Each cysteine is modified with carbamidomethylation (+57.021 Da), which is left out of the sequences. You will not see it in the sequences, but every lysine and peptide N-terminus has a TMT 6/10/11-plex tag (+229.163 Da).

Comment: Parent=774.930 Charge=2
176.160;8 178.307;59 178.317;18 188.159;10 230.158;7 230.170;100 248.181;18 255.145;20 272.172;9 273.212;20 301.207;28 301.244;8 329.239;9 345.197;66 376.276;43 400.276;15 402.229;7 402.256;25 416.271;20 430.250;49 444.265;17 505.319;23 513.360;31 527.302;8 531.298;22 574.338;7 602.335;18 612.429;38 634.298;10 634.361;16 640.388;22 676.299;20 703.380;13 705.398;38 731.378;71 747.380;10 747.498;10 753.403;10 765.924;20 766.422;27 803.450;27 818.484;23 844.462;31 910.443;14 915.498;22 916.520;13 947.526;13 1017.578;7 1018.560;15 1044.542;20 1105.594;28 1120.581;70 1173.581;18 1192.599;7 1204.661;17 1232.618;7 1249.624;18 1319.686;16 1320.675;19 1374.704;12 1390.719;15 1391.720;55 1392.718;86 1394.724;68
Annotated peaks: intact tag = 230.170, b_1 = 345.197, y_1 = 376.276, a_2 = 416.271, b_2 = 444.265, y_2 = 505.319, b_3 = 531.298, a_4 = 574.338, b_4 = 602.335, y_3 = 634.361, a_5 = 703.380, y_4 = 705.398, b_5 = 731.378, parent-H2O^2 = 765.924, parent-NH3^2 = 766.422, y_5 = 818.484, b_6 = 844.462, b_7 = 915.498, y_6 = 947.526, y_7 = 1018.560, b_8 = 1044.542, y_8 = 1105.594, b_9 = 1173.581, y_9 = 1204.661
Match: DVSAEIAEEK (high, 99%)
PTMs: only the fixed ones | Chemical formula: C61[13C]8H115N13[15N]2O24 | Calculated monoisotopic mass: 1547.8448 Da | Matched intensity: 43% | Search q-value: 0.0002 | Measured neutral mass: 1547.845 Da
Another precursor seems to contribute: AEPIYITTCPR, charge 2, m/z 775.42; its peaks: y_2 = 272.172, b_2 = 430.250, b_3 = 527.302, y_5 = 634.298, b_4 = 640.388, y_6 = 747.380, b_5 = 803.450, y_7 = 910.443, b_7 = 1017.578, y_9 = 1120.581, y_10 = 1249.624

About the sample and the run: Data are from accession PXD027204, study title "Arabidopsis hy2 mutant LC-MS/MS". The sample was prepared from Arabidopsis thaliana. Sample conditions: strain: Col-4; material: seedlings; genotype: wild type; medium: half-strength Murashige and Skoog, 1% sucrose, agar; fraction: 5. Protease used: trypsin. Fragmentation was carried out by HCD, with Orbitrap Fusion Lumos as the instrument.